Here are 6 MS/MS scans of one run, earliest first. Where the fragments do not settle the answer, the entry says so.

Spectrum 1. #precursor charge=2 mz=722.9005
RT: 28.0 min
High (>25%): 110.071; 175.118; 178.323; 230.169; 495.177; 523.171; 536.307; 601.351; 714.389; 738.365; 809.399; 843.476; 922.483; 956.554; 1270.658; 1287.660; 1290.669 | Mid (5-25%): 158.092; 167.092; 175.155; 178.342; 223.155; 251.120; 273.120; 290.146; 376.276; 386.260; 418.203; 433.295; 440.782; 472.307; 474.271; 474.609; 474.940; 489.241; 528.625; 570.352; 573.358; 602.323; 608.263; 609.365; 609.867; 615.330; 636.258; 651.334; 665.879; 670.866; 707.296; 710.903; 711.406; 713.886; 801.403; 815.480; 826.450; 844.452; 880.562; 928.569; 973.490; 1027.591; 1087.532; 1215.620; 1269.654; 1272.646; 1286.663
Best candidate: NK[+229.1629]ELEIAQDR - 99%
Chemical formula: C58[13C]4H106N17[15N]O21
Bonds covered: 8 of 9
Residues the ladder does not order: L4-E5
Fragment assignments: 158.092 y1-NH3, 175.118 y1, 230.169 intact tag, 273.120 y2-NH3, 290.146 y2, 418.203 y3, 472.307 b2, 489.241 y4, 573.358 a3, 601.351 b3, 602.323 y5, 665.879 y9 2+, 713.886 prec-H2O 2+, 714.389 prec-NH3 2+, 815.480 a5, 826.450 b5-NH3, 843.476 b5, 844.452 y7, 928.569 a6, 956.554 b6, 973.490 y8, 1027.591 b7

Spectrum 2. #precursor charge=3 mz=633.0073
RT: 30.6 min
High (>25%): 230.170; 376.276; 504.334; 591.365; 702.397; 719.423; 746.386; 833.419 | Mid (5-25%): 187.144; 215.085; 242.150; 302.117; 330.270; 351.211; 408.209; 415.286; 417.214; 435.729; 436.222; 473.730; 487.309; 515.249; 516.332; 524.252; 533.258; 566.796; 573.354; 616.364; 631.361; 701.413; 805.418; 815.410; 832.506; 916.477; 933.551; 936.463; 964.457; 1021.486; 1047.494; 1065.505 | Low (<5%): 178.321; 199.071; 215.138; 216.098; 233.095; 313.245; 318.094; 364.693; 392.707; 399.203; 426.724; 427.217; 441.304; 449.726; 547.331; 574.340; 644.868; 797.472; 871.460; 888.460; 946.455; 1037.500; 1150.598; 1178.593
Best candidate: K[+229.1629]GTDDSMTLQSQK[+229.1629] - 98%
Chemical formula: C73[13C]8H139N19[15N]2O28S
Bonds covered: 11 of 12
Residues the ladder does not order: K1-G2
Fragment assignments: 187.144 internal TL-CO, 215.085 internal MT-H2O, 215.138 internal TL, 216.098 internal QS, 230.170 intact tag, 233.095 internal MT, 242.150 internal LQ, 318.094 internal DDS, 330.270 a1, 351.211 y4-H2O 2+, 364.693 b5-H2O 2+, 376.276 y1, 408.209 b6-H2O 2+, 415.286 b2, 417.214 b6 2+, 473.730 b7-H2O 2+, 487.309 y2-NH3, 504.334 y2, 516.332 b3, 524.252 b8-H2O 2+, 533.258 b8 2+, 573.354 y3-H2O, 574.340 y3-NH3, 591.365 y3, 631.361 b4, 701.413 y4-H2O, 702.397 y4-NH3, 719.423 y4, 746.386 b5, 815.410 b6-H2O, 832.506 y5, 833.419 b6, 933.551 y6, 936.463 a7, 946.455 b7-H2O, 964.457 b7, 1047.494 b8-H2O, 1065.505 b8, 1150.598 a9, 1178.593 b9

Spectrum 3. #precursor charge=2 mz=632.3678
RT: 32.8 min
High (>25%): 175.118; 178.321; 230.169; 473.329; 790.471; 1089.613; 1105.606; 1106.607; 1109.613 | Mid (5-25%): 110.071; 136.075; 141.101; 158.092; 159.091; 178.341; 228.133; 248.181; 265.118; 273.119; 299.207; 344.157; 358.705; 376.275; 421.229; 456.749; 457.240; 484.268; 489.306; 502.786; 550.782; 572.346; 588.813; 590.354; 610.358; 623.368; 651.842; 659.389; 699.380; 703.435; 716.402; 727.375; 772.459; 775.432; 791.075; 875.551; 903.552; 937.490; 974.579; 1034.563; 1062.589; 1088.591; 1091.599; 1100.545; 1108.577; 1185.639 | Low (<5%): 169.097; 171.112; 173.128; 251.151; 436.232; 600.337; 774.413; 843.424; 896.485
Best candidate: K[+229.1629]MTLSLADR - 50%; else [+229.1629]-KMTLSLADR - 35%
Positional isomers that this scan does not fully resolve.
Fragment assignments (first sequence): 158.092 y1-NH3, 175.118 y1, 230.169 intact tag, 273.119 y2-NH3, 344.157 y3-NH3, 457.240 y4-NH3, 489.306 b2, 572.346 b3-H2O, 590.354 b3, 623.368 prec-H2O 2+, 703.435 b4, 772.459 b5-H2O, 775.432 y7, 790.471 b5, 903.552 b6, 974.579 b7, 1089.613 b8

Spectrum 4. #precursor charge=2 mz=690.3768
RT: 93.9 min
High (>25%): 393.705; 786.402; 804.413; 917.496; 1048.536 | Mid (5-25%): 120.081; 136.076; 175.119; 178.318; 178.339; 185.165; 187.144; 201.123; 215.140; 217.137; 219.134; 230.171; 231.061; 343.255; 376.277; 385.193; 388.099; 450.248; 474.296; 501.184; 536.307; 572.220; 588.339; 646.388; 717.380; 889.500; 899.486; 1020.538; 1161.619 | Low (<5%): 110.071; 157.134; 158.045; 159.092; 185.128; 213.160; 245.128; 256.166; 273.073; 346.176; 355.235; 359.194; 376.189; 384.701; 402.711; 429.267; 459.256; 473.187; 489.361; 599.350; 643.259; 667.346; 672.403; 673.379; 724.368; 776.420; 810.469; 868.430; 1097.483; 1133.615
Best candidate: [+229.1629]-LMNESLMLVT - 99%
Chemical formula: C57[13C]4H107N12[15N]O18S2
Bonds covered: 8 of 9
Residues the ladder does not order: V9-T10
Fragment assignments: 185.165 internal LV-CO, 201.123 y2-H2O, 213.160 internal LV, 219.134 y2, 230.171 intact tag, 343.255 b1, 474.296 b2, 588.339 b3, 717.380 b4, 776.420 a5, 786.402 b5-H2O, 804.413 b5, 889.500 a6, 899.486 b6-H2O, 917.496 b6, 1020.538 a7, 1048.536 b7, 1161.619 b8

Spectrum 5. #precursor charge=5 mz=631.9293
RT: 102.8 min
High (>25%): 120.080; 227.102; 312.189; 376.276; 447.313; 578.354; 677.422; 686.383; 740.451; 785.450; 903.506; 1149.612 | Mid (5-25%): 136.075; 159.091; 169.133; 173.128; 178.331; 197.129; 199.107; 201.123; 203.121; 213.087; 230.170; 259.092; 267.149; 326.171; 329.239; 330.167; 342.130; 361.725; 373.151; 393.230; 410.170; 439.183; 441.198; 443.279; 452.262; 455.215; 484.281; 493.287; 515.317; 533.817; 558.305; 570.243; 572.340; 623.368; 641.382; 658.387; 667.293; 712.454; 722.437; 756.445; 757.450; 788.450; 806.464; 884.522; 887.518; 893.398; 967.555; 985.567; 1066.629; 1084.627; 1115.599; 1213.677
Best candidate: [+229.1629]-VWGNVVTVEWADPVEEPDPEVMAK[+229.1629] isolated at M+1 - 99%
Chemical formula: C138[13C]8H222N30[15N]2O43S
Bonds covered: 16 of 23
Residues the ladder does not order: W10-E16, P17-D18
Fragment assignments: 159.091 imm W, 169.133 internal PV-CO, 173.128 internal VT-CO, 197.129 internal PV, 199.107 internal EP-CO, 201.123 internal VT, 213.087 internal DP, 227.102 internal EP, 230.170 intact tag, 259.092 internal EE, 326.171 internal PVE, 329.239 b1, 330.167 internal TVE, 342.130 internal EPD, 373.151 internal WAD, 376.276 y1, 439.183 internal EPDP, 441.198 internal DPVE, 447.313 y2, 452.262 y6 2+, 455.215 internal PVEE, 515.317 b2, 558.305 y8 2+, 572.340 b3, 578.354 y3, 658.387 a4, 667.293 internal PVEEPD, 677.422 y4, 686.383 b4, 785.450 b5, 788.450 y5-H2O, 806.464 y5, 884.522 b6, 967.555 b7-H2O, 985.567 b7, 1066.629 b8-H2O, 1084.627 b8, 1115.599 y8, 1213.677 b9

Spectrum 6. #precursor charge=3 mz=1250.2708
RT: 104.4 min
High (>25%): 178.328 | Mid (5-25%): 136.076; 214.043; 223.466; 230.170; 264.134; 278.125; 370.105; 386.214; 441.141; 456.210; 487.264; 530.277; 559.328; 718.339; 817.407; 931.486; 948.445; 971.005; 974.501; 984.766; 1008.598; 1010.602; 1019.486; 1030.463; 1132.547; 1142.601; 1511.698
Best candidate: [+229.1629]-NADMGVMALTYDPTTALQN[+0.9840]GFYPAPYNITPNR isolated at M+2 - 80%; else [+229.1629]-NADMGVMALTYDPTTALQ[+0.9840]NGFYPAPYNITPNR isolated at M+2 - 5%
Fragment assignments (first sequence): 136.076 imm Y, 230.170 intact tag, 386.214 y3, 487.264 y4, 530.277 b3, 718.339 b5, 817.407 b6, 948.445 b7, 974.501 y8, 1019.486 b8, 1142.601 y10, 1511.698 b12

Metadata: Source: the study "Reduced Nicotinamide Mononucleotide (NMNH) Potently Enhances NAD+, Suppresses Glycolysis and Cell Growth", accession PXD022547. The material is from Homo sapiens. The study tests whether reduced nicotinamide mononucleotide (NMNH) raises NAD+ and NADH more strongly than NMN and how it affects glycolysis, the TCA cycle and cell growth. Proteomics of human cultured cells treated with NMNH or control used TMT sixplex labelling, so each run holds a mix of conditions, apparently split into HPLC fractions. Conditions of this sample: material: cultured cells. For digestion, trypsin was used. Tandem mass spectra were obtained on Orbitrap Fusion Lumos by means of HCD fragmentation.